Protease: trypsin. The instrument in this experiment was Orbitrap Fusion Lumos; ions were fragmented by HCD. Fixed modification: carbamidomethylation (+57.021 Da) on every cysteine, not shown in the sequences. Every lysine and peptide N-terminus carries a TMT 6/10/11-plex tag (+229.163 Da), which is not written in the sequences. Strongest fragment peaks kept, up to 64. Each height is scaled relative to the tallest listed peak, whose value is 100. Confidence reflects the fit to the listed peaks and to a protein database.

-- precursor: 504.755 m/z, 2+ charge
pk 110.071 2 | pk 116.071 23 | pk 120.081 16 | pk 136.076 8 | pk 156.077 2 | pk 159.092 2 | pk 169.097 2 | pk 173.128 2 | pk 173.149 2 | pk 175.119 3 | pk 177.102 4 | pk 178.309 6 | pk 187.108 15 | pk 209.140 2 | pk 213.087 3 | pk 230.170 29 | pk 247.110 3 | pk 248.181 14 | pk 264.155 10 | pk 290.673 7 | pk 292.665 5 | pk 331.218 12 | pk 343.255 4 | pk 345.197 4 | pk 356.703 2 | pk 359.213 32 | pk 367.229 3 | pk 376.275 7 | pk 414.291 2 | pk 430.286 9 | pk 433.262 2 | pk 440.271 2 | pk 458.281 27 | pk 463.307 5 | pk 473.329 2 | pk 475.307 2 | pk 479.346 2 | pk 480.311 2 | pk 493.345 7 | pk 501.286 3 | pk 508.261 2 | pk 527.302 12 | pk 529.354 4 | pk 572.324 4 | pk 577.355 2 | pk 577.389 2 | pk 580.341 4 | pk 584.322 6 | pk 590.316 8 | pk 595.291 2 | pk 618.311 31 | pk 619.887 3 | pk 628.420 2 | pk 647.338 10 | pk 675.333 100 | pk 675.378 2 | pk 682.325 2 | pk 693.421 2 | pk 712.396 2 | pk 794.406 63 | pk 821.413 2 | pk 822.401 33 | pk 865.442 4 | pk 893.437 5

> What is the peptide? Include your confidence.
EVCGFAP
Estimated confidence: 98%

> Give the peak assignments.
* 116.071 = y1
* 120.081 = immonium F
* 169.097 = y2-H2O
* 187.108 = y2
* 230.170 = whole tag
* 331.218 = a1
* 359.213 = b1
* 430.286 = a2
* 440.271 = b2-H2O
* 458.281 = b2
* 590.316 = a3
* 618.311 = b3
* 647.338 = a4
* 675.333 = b4
* 794.406 = a5
* 822.401 = b5
* 865.442 = a6
* 893.437 = b6

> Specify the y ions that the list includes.
y1 and y2.

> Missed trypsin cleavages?
Zero.

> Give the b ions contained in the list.
b1, b2, b3, b4, b5 and b6.